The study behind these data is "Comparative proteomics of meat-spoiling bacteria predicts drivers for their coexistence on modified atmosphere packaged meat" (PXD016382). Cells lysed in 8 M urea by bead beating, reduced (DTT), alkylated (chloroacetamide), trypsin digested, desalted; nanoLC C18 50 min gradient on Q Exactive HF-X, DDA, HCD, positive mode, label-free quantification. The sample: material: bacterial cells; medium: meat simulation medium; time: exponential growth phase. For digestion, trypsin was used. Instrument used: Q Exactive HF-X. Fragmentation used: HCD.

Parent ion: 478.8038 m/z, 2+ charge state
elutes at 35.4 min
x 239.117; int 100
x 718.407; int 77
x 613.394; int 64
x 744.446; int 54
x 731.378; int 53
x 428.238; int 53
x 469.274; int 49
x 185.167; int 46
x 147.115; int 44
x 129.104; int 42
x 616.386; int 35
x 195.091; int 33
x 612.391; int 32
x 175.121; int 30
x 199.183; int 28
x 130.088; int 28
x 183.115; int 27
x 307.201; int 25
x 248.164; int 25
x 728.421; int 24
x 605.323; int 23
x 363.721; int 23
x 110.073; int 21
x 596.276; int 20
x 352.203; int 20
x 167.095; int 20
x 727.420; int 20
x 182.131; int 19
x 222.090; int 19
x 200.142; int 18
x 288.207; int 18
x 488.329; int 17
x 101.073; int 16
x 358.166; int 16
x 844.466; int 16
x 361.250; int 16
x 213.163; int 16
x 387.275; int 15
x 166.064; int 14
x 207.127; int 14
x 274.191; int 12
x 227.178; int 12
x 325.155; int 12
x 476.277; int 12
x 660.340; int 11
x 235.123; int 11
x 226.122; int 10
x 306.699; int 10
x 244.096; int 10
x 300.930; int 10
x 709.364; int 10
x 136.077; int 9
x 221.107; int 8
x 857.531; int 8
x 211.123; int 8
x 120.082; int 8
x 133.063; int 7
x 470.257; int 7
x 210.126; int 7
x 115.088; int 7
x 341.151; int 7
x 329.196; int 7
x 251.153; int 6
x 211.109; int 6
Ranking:
- VLQQTIVR (0.99)
Mods: none
Molecular formula: C42H77N13O12
Monoisotopic mass: 955.5815 Da
Explained intensity: 20%
Bonds covered: 7 of 7
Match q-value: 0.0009
Protein: Na+/H+ antiporter (RAK27_06485, A0AAW9K1A9)
Protein positions: 451-458
Taxon: Carnobacterium maltaromaticum
Residues whose order the peaks leave open: none
Interpreted peaks: {"imm. Q": 101.073, "y1": 175.121, "a2": 185.167, "b2": 213.163, "y2": 274.191, "y6-H2O++": 363.721, "y3": 387.275, "y4": 488.329, "y5": 616.386, "y6-NH3": 727.420, "y6": 744.446, "y7": 857.531}